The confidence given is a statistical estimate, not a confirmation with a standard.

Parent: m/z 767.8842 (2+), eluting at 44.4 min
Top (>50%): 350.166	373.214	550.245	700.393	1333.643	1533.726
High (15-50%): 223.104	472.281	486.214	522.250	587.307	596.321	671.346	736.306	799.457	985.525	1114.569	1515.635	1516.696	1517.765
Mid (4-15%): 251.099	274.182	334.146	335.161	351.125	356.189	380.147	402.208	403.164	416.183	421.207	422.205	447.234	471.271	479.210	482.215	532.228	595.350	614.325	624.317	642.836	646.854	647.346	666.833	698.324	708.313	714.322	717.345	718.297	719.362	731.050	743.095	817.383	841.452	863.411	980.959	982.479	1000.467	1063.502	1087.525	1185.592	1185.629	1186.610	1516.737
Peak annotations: 350.166 b3, 700.393 y6, 373.214 y3, 550.245 b5, 985.525 y9, 472.281 y4, 223.104 a2, 587.307 y5, 799.457 y7, 1114.569 y10, 736.306 b7, 522.250 a5, 421.207 b4, 642.836 y12^2, 532.228 b5-H2O, 251.099 b2, 1185.592 y11, 356.189 y3-NH3, 718.297 b7-H2O, 708.313 a7
Leading candidate: SYVAEGEVLDVPTR - very high, 99%
Theoretical neutral mass: 1533.7675 Da | Backbone bonds with an ion: 9 of 13 | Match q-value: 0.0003 | Precursor neutral mass: 1533.754 Da | Termini: one end was not made by the enzyme

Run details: The peptides come from proteins digested with trypsin.